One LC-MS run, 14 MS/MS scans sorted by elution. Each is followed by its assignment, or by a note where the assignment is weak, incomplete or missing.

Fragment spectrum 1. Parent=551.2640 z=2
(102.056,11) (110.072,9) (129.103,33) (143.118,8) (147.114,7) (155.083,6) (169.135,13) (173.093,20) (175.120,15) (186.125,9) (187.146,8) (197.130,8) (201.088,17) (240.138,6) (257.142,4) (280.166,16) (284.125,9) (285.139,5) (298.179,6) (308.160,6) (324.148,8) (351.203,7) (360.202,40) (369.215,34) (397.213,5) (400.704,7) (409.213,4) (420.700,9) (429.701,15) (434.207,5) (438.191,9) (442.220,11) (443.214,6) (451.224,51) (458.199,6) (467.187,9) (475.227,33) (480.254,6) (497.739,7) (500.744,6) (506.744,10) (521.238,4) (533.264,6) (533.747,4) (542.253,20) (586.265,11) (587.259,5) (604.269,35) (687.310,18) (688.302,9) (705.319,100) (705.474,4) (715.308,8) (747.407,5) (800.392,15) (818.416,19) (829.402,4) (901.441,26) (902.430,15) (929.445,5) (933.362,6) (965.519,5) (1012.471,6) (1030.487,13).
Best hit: AET(-h2o)LTEDGQR
How sure: 0.55
Lower-ranked matches: AETLT(-h2o)EDGQR [0.25]
Same sequence; the site is what is uncertain.
Protein match: YfdX protein (C3Y92_06060, A0A4P6HNT1)
Marked peaks under the best match:
102.056 → immonium E
169.135 → internal-T(-h2o)L-CO
173.093 → a2
175.120 → y1
197.130 → internal-T(-h2o)L
201.088 → b2
280.166 → internal-T(-h2o)LT-H2O
284.125 → b3
298.179 → internal-T(-h2o)LT
360.202 → y3
369.215 → a4
397.213 → b4
400.704 → y7-H2O++
442.220 → y8-H2O++
451.224 → y8++
458.199 → y4-NH3
475.227 → y4
480.254 → b5-H2O
506.744 → y9-H2O++
586.265 → y5-H2O
604.269 → y5
687.310 → y6-H2O
705.319 → y6
800.392 → y7-H2O
901.441 → y8
1012.471 → y9-H2O
1030.487 → y9

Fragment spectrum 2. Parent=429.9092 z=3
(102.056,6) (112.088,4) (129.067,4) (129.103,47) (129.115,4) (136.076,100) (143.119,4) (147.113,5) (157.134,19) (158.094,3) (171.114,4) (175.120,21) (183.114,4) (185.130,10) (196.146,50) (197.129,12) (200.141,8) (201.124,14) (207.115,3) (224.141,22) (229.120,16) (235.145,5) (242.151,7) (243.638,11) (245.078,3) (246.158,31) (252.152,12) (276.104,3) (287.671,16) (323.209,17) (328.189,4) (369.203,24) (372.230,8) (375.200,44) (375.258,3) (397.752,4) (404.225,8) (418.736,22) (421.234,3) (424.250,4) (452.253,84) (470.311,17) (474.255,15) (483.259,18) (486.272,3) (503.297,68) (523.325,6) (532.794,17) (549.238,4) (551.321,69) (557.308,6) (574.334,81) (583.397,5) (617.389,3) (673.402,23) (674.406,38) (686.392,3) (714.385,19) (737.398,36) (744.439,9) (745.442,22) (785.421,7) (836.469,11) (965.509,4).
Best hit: unknown

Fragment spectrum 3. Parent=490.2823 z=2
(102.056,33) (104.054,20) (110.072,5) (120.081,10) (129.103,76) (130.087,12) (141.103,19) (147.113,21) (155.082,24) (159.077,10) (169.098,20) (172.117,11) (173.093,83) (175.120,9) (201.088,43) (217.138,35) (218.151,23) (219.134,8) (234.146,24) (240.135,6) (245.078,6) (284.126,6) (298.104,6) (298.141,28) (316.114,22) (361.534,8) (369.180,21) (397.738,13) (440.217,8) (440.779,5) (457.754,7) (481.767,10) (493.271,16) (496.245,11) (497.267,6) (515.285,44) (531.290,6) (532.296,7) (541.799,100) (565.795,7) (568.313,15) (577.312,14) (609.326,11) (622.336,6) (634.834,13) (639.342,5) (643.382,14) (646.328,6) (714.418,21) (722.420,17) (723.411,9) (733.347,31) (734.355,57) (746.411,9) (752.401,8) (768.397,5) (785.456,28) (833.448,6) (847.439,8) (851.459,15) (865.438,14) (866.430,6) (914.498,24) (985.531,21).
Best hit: KEILFDSK
How sure: 0.90
Explained intensity: 22%
Protein match: Chaperonin GroEL (groL, A0A4V0YRB5)
Marked peaks:
102.056 → immonium E
120.081 → immonium F
129.103 → y1-H2O
130.087 → y1-NH3
147.113 → y1
234.146 → y2
240.135 → b2-H2O
481.767 → precursor-NH3++
496.245 → y4
609.326 → y5
722.420 → y6
746.411 → b6
833.448 → b7
851.459 → y7

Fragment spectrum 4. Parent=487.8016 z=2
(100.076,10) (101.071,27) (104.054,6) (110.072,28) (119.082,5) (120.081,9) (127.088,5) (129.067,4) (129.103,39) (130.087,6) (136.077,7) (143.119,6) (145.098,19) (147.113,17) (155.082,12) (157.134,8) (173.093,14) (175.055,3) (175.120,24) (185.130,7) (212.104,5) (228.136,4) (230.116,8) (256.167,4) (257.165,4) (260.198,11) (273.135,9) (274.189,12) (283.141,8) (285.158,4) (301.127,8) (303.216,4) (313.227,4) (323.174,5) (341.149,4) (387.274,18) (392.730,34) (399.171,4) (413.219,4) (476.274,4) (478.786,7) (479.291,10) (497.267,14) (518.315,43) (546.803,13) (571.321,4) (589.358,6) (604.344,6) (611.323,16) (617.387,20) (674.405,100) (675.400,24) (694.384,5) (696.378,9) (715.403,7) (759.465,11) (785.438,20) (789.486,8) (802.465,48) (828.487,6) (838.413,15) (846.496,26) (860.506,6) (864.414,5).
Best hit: KSGILSELK
How sure: 0.90
Explained intensity: 17%
Protein match: Small ribosomal subunit protein bS21 (rpsU, A0A4P6HKP4)
Marked peaks:
129.103 → y1-H2O
130.087 → y1-NH3
147.113 → y1
260.198 → y2
476.274 → y4
479.291 → precursor-NH3++
589.358 → y5
715.403 → b7
759.465 → y7
828.487 → b8
846.496 → y8

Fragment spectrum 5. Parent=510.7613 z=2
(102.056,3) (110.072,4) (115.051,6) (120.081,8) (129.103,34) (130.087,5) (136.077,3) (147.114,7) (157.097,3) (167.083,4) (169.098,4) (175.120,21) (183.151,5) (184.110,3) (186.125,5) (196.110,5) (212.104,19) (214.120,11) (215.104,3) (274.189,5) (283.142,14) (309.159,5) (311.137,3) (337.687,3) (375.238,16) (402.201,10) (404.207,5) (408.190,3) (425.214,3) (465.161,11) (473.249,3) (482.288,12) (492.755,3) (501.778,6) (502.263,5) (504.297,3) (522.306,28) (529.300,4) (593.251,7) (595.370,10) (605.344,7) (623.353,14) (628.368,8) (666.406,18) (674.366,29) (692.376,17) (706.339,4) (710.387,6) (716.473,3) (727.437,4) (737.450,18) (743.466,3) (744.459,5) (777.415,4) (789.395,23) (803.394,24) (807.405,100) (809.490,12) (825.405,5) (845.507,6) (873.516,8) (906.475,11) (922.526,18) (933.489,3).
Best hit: GGVD(-h2o)STFTVR
How sure: 0.30
Lower-ranked matches: GGVDS(-h2o)TFTVR [0.30]; GGVDST(-h2o)FTVR [0.25]
Same sequence; the site is what is uncertain.
Protein match: Large ribosomal subunit protein bL19 (rplS, A0A4P6HJE3)
Marked peaks under the best match:
115.051 → b2
120.081 → immonium F
129.103 → internal-GV-CO
157.097 → internal-GV
175.120 → y1
186.125 → a3
196.110 → b3-H2O
214.120 → b3
274.189 → y2
283.142 → a4
311.137 → b4
375.238 → y3
404.207 → y7++
473.249 → y9-H2O++
504.297 → y4-H2O
522.306 → y4
605.344 → y5-H2O
623.353 → y5
692.376 → y6-H2O
710.387 → y6
789.395 → y7-H2O
807.405 → y7
906.475 → y8

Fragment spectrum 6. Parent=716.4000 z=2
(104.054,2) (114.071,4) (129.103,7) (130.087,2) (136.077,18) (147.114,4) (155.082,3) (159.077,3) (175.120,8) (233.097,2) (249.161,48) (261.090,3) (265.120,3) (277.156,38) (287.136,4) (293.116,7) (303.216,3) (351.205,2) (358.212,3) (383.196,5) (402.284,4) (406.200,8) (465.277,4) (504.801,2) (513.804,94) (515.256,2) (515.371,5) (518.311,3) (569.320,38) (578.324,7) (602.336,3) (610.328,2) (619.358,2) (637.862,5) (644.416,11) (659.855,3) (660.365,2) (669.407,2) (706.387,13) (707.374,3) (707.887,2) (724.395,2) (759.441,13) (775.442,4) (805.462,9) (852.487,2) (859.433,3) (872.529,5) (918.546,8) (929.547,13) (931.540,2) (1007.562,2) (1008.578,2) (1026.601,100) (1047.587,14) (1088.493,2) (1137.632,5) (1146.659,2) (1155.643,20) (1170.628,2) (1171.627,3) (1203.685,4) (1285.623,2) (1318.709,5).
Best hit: IYEPGLDELVKR
How sure: 0.99
Explained intensity: 78%
Protein match: UDP-glucose 6-dehydrogenase (C3Y92_12650, A0A4P6I2H5)
Marked peaks:
136.077 → immonium Y
155.082 → internal-PG
175.120 → y1
249.161 → a2
265.120 → internal-YE-CO
277.156 → b2
293.116 → internal-YE
303.216 → y2
383.196 → internal-PGLD
402.284 → y3
406.200 → b3
465.277 → y8++
504.801 → y9-H2O++
513.804 → y9++
515.371 → y4
569.320 → y10-H2O++
578.324 → y10++
644.416 → y5
659.855 → y11++
707.887 → precursor-NH3++
759.441 → y6
872.529 → y7
929.547 → y8
1026.601 → y9
1137.632 → y10-H2O
1155.643 → y10
1318.709 → y11

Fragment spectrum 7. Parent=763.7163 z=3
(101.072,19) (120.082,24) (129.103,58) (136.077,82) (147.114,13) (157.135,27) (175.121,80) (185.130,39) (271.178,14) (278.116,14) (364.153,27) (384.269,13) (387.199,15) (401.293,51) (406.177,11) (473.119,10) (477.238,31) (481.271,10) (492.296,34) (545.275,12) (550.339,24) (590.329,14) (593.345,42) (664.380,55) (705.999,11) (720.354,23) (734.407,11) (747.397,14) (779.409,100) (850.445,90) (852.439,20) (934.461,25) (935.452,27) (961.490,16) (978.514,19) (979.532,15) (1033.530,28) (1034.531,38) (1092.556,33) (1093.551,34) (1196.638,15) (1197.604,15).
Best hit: LATFEKDEVYNQADATGFIR as its M+1 isotope
How sure: 0.98
Explained intensity: 66%
Protein match: Argininosuccinate synthase (argG, A0A4P6HL81)
Marked peaks:
101.072 → immonium Q
120.082 → immonium F
136.077 → immonium Y
157.135 → a2
175.121 → y1
185.130 → b2
271.178 → y2-NH3
278.116 → internal-YN
406.177 → internal-YNQ
492.296 → y4
593.345 → y5
664.380 → y6
779.409 → y7
850.445 → y8
934.461 → b8
961.490 → y9-NH3
978.514 → y9
1033.530 → b9
1034.531 → b9 isotope
1092.556 → y10
1093.551 → y10 isotope

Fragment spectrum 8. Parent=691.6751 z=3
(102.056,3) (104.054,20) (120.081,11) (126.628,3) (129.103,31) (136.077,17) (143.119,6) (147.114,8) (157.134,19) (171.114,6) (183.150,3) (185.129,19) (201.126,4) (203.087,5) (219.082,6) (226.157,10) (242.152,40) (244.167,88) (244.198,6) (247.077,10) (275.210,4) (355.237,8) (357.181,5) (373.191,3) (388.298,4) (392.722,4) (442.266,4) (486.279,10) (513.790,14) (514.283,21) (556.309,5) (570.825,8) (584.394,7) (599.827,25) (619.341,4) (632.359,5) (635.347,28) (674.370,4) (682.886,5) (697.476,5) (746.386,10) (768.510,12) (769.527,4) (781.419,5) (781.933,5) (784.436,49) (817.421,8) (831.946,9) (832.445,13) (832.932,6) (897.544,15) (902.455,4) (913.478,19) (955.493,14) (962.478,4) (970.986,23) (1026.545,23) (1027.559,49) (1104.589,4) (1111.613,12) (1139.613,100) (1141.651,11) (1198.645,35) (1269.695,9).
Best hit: MDYTARTPDEFIDELKK as its M+1 isotope
How sure: 0.95
Explained intensity: 20%
Protein match: Uncharacterized protein (C3Y92_02875, A0A4P6HMB9)
Marked peaks:
102.056 → immonium E
104.054 → immonium M
120.081 → immonium F
129.103 → y1-H2O
136.077 → immonium Y
147.114 → y1
219.082 → a2
247.077 → b2
275.210 → y2
388.298 → y3
781.419 → y13++
831.946 → y14++
832.445 → y14++ isotope
913.478 → y15++
962.478 → y16-NH3++
970.986 → y16++

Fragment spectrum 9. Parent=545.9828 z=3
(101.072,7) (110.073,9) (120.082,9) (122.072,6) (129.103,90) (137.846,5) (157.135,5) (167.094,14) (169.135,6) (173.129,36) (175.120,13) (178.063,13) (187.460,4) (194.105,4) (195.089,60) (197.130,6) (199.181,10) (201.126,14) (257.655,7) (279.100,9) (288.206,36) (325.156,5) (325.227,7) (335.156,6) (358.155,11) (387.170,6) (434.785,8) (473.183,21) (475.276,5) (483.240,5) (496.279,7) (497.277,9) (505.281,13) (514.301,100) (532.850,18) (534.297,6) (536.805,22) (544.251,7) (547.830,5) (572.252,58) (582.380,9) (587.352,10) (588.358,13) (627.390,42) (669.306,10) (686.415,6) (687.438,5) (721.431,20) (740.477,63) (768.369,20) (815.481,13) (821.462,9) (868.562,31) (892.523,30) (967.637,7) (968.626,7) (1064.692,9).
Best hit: GHYDVPVKLLPELR
How sure: 0.99
Explained intensity: 64%
Protein match: Large ribosomal subunit protein bL9 (rplI, A0A4P6HLC9)
Marked peaks:
110.073 → immonium H
167.094 → a2
169.135 → internal-VP-CO
175.120 → y1
195.089 → b2
197.130 → internal-VP
257.655 → y4++
279.100 → internal-YD
288.206 → y2
325.227 → internal-PVK
335.156 → b6++
358.155 → b3
434.785 → y7++
473.183 → b4
496.279 → b9-H2O++
497.277 → y4-NH3
505.281 → b9++
514.301 → y4
532.850 → y9++
572.252 → b5
582.380 → y10++
627.390 → y5
669.306 → b6
721.431 → y12++
740.477 → y6
768.369 → b7
868.562 → y7
967.637 → y8
1064.692 → y9

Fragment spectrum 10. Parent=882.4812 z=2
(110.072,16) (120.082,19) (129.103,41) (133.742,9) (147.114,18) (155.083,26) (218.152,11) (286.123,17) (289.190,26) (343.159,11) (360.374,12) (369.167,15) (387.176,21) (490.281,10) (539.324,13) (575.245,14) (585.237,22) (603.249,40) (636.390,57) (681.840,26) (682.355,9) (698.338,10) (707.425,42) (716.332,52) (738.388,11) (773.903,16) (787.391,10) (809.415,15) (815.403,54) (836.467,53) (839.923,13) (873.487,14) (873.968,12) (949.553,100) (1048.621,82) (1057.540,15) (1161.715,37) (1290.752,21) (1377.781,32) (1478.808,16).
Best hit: PGMTSELVIEAPHIAAK
How sure: 0.99
Explained intensity: 87%
Protein match: Sulfide/dihydroorotate dehydrogenase-like FAD/NAD-binding protein (C3Y92_04745, A0A4P6HHU1)
Marked peaks:
110.072 → immonium H
129.103 → y1-H2O
147.114 → y1
155.083 → b2
218.152 → y2
286.123 → b3
289.190 → y3
369.167 → b4-H2O
387.176 → b4
490.281 → internal-PHIAA
585.237 → b6-H2O
603.249 → b6
636.390 → y6
681.840 → b13++
707.425 → y7
716.332 → b7
738.388 → b14++
773.903 → b15++
809.415 → b16++
815.403 → b8
836.467 → y8
873.487 → precursor-H2O++
873.968 → precursor-NH3++
949.553 → y9
1048.621 → y10
1057.540 → b10
1161.715 → y11
1290.752 → y12
1377.781 → y13

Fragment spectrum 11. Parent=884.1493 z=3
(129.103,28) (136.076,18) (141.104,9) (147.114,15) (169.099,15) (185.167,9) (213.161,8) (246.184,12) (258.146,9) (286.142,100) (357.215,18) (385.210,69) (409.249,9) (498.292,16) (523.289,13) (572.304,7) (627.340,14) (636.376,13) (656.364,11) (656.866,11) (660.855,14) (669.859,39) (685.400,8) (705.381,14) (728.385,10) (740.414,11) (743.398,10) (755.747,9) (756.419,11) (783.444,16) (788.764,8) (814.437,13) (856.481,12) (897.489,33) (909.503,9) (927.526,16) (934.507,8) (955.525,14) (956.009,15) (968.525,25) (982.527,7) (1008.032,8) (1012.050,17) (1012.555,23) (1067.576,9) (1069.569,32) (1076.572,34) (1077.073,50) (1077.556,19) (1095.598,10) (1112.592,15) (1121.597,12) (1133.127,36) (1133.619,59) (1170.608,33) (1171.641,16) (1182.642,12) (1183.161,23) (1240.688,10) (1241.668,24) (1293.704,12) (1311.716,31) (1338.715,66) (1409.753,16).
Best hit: GDIVIELDKEKAPATTANFLNYVK as its M+1 isotope
How sure: 0.99
Explained intensity: 83%
Protein match: Peptidyl-prolyl cis-trans isomerase (C3Y92_08645, A0A4P6I0N0)
Marked peaks:
129.103 → y1-H2O
136.076 → immonium Y
141.104 → internal-AP-CO
147.114 → y1
169.099 → internal-AP
185.167 → internal-IV-CO
213.161 → internal-IV
246.184 → y2
258.146 → a3
286.142 → b3
357.215 → a4
385.210 → b4
409.249 → y3
498.292 → b5
523.289 → y4
627.340 → b6
636.376 → y5
656.364 → b12++
656.866 → b12++ isotope
660.855 → y12-H2O++
669.859 → y12++
705.381 → y13++
740.414 → b7
783.444 → y6
788.764 → y21+++
897.489 → y7
955.525 → y17++
968.525 → y8
1012.050 → y18++
1012.555 → y18++ isotope
1067.576 → y19-H2O++
1069.569 → y9
1076.572 → y19++
1077.073 → y19++ isotope
1112.592 → b10
1133.127 → y20++
1133.619 → y20++ isotope
1170.608 → y10
1182.642 → y21++
1240.688 → b11
1241.668 → y11
1293.704 → b12-H2O
1311.716 → b12
1338.715 → y12
1409.753 → y13

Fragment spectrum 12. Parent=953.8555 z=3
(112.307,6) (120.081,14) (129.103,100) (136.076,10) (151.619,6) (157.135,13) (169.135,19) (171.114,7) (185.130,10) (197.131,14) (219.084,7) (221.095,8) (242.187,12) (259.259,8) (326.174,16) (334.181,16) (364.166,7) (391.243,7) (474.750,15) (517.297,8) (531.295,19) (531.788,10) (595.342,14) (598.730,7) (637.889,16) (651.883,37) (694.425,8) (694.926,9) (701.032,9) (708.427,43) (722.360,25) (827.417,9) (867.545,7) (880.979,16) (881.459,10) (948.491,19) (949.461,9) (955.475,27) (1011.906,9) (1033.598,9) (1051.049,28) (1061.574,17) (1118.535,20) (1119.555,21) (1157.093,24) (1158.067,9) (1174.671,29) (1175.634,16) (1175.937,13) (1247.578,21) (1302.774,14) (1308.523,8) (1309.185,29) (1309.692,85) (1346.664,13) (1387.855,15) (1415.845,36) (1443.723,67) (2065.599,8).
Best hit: LKPGGRPEPVTGLLPVEYGATGFMMIK as its M+1 isotope
How sure: 0.90
Explained intensity: 56%
Protein match: Uncharacterized protein (C3Y92_03350, A0A4P6HYC7)
Marked peaks:
120.081 → immonium F
129.103 → y1-H2O
136.076 → immonium Y
242.187 → b2
326.174 → internal-EPV
391.243 → y3
595.342 → b12++
651.883 → b13++
708.427 → b14++
722.360 → y13++
827.417 → y7
955.475 → y9
1118.535 → y10
1247.578 → y11
1302.774 → b13
1309.185 → y25++
1309.692 → y25++ isotope
1346.664 → y12
1387.855 → a14
1415.845 → b14
1443.723 → y13

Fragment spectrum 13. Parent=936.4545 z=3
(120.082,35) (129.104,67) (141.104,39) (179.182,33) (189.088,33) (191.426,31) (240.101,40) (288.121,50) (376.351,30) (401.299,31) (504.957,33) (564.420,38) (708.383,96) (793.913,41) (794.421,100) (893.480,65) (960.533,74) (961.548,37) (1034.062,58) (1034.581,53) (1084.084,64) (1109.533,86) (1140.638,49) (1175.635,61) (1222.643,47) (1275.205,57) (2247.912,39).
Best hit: SEAFFGFHDAEKFAISEGQPFAAFR as its M+1 isotope
How sure: 0.60
Marked peaks:
120.082 → immonium F
189.088 → a2
288.121 → b3
708.383 → y6
893.480 → y8
1109.533 → y10
1222.643 → y11

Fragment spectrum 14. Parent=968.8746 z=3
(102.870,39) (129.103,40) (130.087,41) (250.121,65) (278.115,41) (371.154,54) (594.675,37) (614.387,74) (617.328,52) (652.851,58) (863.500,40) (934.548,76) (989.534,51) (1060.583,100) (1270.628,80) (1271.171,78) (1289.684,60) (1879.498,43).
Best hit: LHELSVIAAPSDAVVLDIANFNPGTVIK as its M+1 isotope
How sure: 0.90
Explained intensity: 57%
Protein match: HlyD family type I secretion periplasmic adaptor subunit (C3Y92_14320, A0A4P6HM91)
Marked peaks:
129.103 → y1-H2O
130.087 → y1-NH3
371.154 → internal-APSD
614.387 → y6
617.328 → b12++
652.851 → b13++
863.500 → b8
934.548 → b9
989.534 → y9
1060.583 → y10

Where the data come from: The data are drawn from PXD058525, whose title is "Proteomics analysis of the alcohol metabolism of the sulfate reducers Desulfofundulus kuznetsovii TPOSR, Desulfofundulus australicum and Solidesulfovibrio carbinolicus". Conditions of this sample: material: cells; genotype: wild type; treatment: electron donor: ethanol; dose: 20 mM; medium: sulfate basal medium with cobalt and vitamin B12; time: mid-exponential phase. Cleaved with trypsin. These are HCD spectra acquired on Orbitrap Exploris 480.